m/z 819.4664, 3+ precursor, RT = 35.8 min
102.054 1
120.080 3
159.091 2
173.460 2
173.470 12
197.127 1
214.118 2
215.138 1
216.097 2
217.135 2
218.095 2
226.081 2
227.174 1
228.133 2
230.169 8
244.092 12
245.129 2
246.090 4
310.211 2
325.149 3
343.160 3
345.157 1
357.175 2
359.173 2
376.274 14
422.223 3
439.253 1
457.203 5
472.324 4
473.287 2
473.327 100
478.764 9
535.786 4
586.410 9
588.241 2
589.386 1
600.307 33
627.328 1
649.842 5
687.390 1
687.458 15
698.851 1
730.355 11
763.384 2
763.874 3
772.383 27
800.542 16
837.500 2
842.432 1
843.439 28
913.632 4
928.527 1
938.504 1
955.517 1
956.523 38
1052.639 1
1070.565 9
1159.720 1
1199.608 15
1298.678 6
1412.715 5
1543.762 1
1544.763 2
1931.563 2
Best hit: (tmt)-QQEDLINEVNMILTIPK(tmt) (almost certain)
Modifications: a TMT 6/10/11-plex tag on the N-terminus and a TMT 6/10/11-plex tag on K17
Monoisotopic mass: 2455.3762 Da
Backbone bonds with an ion: 13 of 16
Protein's organism: Chaetomium thermophilum
Measured neutral mass: 2455.377 Da
Fragment ions: y2 473.327, b6 956.523, b5 843.439, y5 800.542, b8 1199.608, y4 687.458, y1 376.274, internal NE 244.092, b4 730.355, b7 1070.565, y3 586.410, tag ion 230.169, b9 1298.678, b10 1412.715, internal NEVN 457.203, internal NM 246.090, y6 913.632, internal NEV 343.160, internal NEV-H2O 325.149, internal IN 228.133, internal NMI 359.173, b11 13C 1544.763, internal INE 357.175, internal VN 214.118, internal MI-CO 217.135, internal NE-H2O 226.081, internal NE-CO 216.097, internal NM-CO 218.095, internal MI 245.129, internal LT-H2O 197.127, internal LI 227.174, internal LT 215.138, imm E 102.054, internal VNM 345.157, b6-H2O 938.504, b11 1543.762, a6 928.527

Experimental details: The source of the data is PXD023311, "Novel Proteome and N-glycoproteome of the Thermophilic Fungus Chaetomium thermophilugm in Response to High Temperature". The analysed material came from Thermochaetoides thermophila. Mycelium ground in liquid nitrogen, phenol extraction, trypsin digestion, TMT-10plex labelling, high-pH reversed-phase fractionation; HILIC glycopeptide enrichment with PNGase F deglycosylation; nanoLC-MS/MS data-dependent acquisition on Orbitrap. Sample details: strain: CGMCC 3.17990; material: mycelium; medium: CCM medium; time: 3 days growth; temperature: 30, 50 and 55 °C mixed in one TMT set; fraction: 6. Protease used: trypsin. Acquired on Q Exactive Plus with HCD.